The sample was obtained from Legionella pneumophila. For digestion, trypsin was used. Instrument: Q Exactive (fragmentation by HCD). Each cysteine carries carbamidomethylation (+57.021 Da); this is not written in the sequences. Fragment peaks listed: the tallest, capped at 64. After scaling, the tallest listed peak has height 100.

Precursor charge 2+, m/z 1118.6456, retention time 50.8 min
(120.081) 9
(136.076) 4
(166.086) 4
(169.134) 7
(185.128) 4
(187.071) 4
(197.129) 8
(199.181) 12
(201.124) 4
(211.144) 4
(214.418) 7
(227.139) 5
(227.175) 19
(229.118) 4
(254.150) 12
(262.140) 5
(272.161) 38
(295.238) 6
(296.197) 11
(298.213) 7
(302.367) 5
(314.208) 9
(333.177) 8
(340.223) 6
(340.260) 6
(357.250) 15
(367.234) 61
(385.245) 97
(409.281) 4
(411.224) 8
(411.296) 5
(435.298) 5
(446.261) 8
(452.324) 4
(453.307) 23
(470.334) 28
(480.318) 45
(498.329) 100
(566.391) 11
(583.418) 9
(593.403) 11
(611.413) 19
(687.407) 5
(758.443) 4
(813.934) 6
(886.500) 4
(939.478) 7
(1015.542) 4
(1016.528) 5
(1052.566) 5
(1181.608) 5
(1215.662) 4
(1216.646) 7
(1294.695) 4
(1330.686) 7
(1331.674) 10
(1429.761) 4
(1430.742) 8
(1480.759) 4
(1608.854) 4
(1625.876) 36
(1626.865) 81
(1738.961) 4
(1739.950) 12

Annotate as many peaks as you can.
int. PV-CO 169.13, int. AL 185.13, int. AD 187.07, int. PV 197.13, a2 199.18, int. IS 201.12, int. LP 211.14, b2 227.18, int. ISA-H2O 254.15, y2 262.14, int. ISA 272.16, b3-H2O 296.20, int. ALL 298.21, b3 314.21, y3 333.18, a4 357.25, b4-H2O 367.23, b4 385.25, int. LPVV 409.28, int. PVVD 411.22, y4 446.26, a5 470.33, b5-H2O 480.32, b5 498.33, a6 583.42, b6-H2O 593.40, b6 611.41, y6 687.41, y7 758.44, y8 886.50, y9 1015.54, y11 1215.66, y12 1330.69, y13 1429.76, y15-NH3 1608.85, y15 1625.88, y16 1738.96

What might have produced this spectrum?
1) LISALLPVVDSLEQALQLADK (near certain)

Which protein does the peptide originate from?
Protein GrpE (grpE, O32481), residues 97 to 117.

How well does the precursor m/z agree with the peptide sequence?
Compared with the calculated m/z (1118.6436), the error amounts to +1.8 ppm.